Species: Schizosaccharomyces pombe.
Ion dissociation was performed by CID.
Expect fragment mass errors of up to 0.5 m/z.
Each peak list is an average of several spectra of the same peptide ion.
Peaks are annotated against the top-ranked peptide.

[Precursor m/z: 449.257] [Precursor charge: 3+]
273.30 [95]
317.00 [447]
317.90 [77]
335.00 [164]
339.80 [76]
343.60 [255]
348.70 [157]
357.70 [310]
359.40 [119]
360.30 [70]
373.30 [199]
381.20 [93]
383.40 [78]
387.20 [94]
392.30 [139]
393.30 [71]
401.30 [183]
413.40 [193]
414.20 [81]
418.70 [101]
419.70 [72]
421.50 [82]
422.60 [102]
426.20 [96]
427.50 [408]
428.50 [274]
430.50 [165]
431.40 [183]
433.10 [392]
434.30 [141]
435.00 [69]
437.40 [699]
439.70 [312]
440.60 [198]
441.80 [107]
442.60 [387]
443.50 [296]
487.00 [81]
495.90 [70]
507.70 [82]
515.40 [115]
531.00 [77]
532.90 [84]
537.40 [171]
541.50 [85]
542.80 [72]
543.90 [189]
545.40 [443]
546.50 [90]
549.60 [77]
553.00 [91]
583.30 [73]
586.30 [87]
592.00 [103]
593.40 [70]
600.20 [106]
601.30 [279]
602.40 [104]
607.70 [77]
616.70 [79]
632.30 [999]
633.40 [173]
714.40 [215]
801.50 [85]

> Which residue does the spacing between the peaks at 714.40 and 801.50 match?
Gap 87.10: serine (S), residue mass 87.03.

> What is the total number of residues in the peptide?
Its length is 12 residues.

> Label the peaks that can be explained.
mz,ion
545.40,y5
632.30,y6
373.30,y7^2
553.00,y10^2
616.70,y11^2
601.30,b5
714.40,b6
357.70,b6^2
801.50,b7
401.30,b7^2
515.40,b9^2
583.30,b5-H2O
317.00,y6^2 or y3
543.90,b10^2 or y10-H2O^2
546.50,y5 13C
602.40,b5 13C
633.40,y6 13C

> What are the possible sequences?
LKTEELSVEGIK [99%]

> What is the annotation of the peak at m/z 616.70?
The m/z 616.70 peak is y11^2, meaning the last 11 residues (KTEELSVEGIK), charge 2+.

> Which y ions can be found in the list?
y5, y6, y7, y10 and y11.